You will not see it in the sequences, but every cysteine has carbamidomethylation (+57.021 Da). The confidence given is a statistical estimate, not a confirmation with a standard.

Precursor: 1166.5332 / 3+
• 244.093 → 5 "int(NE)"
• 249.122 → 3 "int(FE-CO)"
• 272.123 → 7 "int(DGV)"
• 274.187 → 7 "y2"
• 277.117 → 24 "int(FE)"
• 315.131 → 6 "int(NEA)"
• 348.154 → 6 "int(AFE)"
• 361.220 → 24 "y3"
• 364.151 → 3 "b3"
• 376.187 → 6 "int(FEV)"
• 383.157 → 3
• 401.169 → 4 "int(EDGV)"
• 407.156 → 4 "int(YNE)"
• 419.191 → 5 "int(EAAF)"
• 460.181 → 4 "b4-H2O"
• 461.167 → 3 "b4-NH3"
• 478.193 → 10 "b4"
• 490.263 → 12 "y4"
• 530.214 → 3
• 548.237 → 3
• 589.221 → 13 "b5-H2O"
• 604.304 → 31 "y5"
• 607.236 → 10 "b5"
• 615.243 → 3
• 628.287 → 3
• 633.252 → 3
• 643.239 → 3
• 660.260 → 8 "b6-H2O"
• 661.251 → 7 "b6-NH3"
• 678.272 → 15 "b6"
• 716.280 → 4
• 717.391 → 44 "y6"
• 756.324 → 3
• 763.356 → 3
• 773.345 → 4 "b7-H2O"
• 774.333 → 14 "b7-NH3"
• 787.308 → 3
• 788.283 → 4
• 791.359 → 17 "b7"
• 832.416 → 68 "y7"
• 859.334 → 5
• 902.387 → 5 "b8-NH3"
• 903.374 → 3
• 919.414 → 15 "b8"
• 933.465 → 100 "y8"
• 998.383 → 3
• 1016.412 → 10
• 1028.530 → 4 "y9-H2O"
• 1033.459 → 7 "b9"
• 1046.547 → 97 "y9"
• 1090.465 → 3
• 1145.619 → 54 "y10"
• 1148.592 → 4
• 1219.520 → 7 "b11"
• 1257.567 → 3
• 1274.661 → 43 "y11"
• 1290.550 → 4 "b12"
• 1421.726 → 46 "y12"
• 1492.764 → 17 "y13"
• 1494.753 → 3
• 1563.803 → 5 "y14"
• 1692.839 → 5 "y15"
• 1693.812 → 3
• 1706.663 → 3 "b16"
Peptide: EAYNEALQNGEADEDGVEAAFEVITDINESVR (prob. 99%)
Modifications: none | Calculated monoisotopic mass: 3496.5754 Da | Precursor error: +0.7 ppm | Share of listed intensity explained: 91% | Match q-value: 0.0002 | Protein match: Coatomer subunit beta' (BJF96_g3590, A0A2J8CRP9) | Organism: Verticillium dahliae | Neutral mass: 3496.578 Da

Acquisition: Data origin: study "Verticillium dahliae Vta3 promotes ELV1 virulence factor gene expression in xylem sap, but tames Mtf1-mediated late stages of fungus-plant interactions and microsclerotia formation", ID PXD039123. Organism(s): Verticillium dahliae JR2. The sample: strain: JR2; material: mycelium; medium: potato dextrose medium; time: 5 days growth; extract: GFP-Trap pull-down eluate. The digestion used trypsin. MS used: Q Exactive HF. Note that fragments of known charge are reported as if singly charged.